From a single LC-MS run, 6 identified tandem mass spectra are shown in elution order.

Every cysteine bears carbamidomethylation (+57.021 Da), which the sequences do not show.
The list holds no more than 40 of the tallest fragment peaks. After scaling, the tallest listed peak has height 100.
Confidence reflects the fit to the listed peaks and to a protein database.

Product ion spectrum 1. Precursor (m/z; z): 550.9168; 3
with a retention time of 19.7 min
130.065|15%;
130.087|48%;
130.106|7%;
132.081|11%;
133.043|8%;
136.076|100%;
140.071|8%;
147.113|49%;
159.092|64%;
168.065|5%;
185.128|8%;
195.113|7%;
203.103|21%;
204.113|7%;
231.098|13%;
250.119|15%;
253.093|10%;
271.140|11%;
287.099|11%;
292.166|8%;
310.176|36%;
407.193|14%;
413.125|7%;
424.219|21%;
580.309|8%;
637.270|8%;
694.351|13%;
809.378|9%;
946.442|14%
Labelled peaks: y1-NH3 (130.087) | C(cam) immonium (133.043) | Y immonium (136.076) | y1 (147.113) | W immonium (159.092) | int. TE-CO (203.103) | int. TE (231.098) | int. HD (253.093) | int. NGV (271.140) | int. DNG (287.099) | y2-H2O (292.166) | y2 (310.176) | y3-NH3 (407.193) | int. CHD (413.125) | y3 (424.219) | y5 (580.309) | y6 (694.351) | y7 (809.378) | y8 (946.442)
Candidates, best first:
  KTEWCHDNGVNYK (very strong, 99%)

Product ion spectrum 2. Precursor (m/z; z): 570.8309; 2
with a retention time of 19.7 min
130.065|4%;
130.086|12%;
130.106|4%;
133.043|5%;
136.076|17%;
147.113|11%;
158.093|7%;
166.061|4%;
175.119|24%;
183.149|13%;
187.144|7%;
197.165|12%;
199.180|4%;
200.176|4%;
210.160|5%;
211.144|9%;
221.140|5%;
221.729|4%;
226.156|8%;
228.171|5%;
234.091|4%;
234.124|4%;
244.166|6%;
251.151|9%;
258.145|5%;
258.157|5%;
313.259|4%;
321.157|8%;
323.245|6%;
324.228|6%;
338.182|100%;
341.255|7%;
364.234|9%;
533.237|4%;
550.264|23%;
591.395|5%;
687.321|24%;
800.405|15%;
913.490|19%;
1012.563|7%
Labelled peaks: Y immonium (136.076) | y1-NH3 (158.093) | y1 (175.119) | a2 (200.176) | b2-H2O (210.160) | b2-NH3 (211.144) | b2 (228.171) | int. IH (251.151) | a3 (313.259) | y2-NH3 (321.157) | b3-H2O (323.245) | b3-NH3 (324.228) | y2 (338.182) | b3 (341.255) | int. IIH (364.234) | y4-NH3 (533.237) | y4 (550.264) | b5 (591.395) | y5 (687.321) | y6 (800.405) | y7 (913.490) | y8 (1012.563)
Candidates, best first:
  KVIIHPDYR (very strong, 99%)

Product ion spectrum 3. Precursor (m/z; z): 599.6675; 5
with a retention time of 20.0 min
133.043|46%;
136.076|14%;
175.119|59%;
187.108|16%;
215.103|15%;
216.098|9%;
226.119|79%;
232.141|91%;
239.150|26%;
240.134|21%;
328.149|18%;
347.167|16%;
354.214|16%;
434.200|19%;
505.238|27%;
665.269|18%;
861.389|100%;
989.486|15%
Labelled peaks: C(cam) immonium (133.043) | y1 (175.119) | a2 (187.108) | b2 (215.103) | int. PQ (226.119) | y2 (232.141) | y3 (347.167) | int. PQK (354.214) | y4 (434.200) | y5 (505.238) | y6 (665.269) | y8 (861.389) | y9 (989.486)
Candidates, best first:
  VDQDKDKDCSLDCGGSPQKPVCASDGR (strong, 90%)

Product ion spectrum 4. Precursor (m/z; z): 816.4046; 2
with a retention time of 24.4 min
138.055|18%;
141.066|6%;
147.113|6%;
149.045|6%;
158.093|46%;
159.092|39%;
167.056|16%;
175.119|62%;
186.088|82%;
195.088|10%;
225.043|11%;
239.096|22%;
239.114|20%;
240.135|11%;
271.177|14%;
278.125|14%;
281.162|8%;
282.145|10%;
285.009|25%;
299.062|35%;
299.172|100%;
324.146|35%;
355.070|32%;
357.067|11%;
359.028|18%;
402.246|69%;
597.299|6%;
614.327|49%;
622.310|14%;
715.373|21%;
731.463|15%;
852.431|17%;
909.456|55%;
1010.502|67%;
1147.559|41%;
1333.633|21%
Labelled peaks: a2 (158.093) | W immonium (159.092) | y1 (175.119) | b2 (186.088) | int. GH (195.088) | int. HT (239.114) | a3 (271.177) | b3-H2O (281.162) | b3-NH3 (282.145) | b3 (299.172) | int. WH (324.146) | y3 (402.246) | y5-NH3 (597.299) | y5 (614.327) | b5 (622.310) | y6 (715.373) | y7 (852.431) | y8 (909.456) | y9 (1010.502) | y10 (1147.559) | y11 (1333.633)
Candidates, best first:
  NALWHTGHTPDQVR (very strong, 99%)

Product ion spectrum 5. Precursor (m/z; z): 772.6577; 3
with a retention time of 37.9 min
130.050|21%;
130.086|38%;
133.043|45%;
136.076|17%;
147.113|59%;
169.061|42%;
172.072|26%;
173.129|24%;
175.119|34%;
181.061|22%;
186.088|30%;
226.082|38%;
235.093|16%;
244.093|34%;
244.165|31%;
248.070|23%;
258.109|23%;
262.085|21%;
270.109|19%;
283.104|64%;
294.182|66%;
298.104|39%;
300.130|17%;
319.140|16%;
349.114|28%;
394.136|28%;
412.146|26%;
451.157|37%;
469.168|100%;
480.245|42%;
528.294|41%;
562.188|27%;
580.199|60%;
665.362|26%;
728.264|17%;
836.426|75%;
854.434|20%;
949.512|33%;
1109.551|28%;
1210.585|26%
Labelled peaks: y1-NH3 (130.086) | C(cam) immonium (133.043) | y1 (147.113) | b2 (169.061) | int. NG (172.072) | int. GQ (186.088) | int. EN-H2O (226.082) | int. EN (244.093) | int. SC (248.070) | int. CT (262.085) | a3 (270.109) | y2 (294.182) | b3 (298.104) | int. NGQ (300.130) | b4-H2O (394.136) | b4 (412.146) | b5-H2O (451.157) | b5 (469.168) | y4 (480.245) | b6-NH3 (580.199) | y6 (665.362) | b7 (728.264) | y8 (836.426) | y9 (949.512) | y10 (1109.551) | y11 (1210.585)
Candidates, best first:
  (-17.03)-QGENGQMMSCTCLGNGKGEFK (very strong, 99%)

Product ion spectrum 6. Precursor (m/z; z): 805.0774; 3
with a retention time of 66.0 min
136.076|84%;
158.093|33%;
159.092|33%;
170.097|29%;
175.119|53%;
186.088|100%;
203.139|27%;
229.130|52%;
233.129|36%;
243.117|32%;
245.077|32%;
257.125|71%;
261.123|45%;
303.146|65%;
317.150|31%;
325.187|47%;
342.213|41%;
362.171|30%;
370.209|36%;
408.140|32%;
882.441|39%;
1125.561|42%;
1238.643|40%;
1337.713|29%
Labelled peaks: Y immonium (136.076) | a3 (158.093) | W immonium (159.092) | y1 (175.119) | b3 (186.088) | a4 (229.130) | int. DE (245.077) | b4 (257.125) | a5 (342.213) | b5 (370.209) | int. DEY (408.140) | y7 (882.441) | y10 (1125.561) | y11 (1238.643) | y12 (1337.713)
Candidates, best first:
  AGGALIDEYWVLTAAHVVEENR (strong, 90%)

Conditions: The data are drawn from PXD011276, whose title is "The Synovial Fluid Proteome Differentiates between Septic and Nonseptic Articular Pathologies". In terms of species, the sample is from Equus caballus. The digest was prepared with trypsin. The data come from Q Exactive.